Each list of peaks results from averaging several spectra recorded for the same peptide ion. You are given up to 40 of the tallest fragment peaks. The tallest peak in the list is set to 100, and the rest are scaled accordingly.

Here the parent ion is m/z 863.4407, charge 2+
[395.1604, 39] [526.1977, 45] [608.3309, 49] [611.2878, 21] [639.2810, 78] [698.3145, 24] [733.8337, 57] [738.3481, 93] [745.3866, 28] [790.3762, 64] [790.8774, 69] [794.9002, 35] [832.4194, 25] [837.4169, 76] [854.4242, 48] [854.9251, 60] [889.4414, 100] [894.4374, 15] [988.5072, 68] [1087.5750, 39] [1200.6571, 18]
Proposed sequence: HGAEMLVVGSHGYGAIK
Confidence: 0.99
Other contenders: nothing close
Modified residues: none; Bond coverage: 12 of 16; Order not fixed by the main ion series: G2-E4, G12-G14
Peak identities: 395.1604 is b4 | 526.1977 is b5 | 608.3309 is y6 | 611.2878 is a6 | 639.2810 is b6 | 698.3145 is b14++ | 733.8337 is b15++ | 738.3481 is b7 | 745.3866 is y7 | 790.3762 is b16++ | 790.8774 is b16++ isotope | 794.9002 is y16++ | 832.4194 is y8 | 837.4169 is b8 | 854.4242 is precursor-H2O++ | 854.9251 is precursor-H2O++ isotope | 889.4414 is y9 | 894.4374 is b9 | 988.5072 is y10 | 1087.5750 is y11 | 1200.6571 is y12

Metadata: This sample is of Zea mays origin. Peptides were fragmented with CID.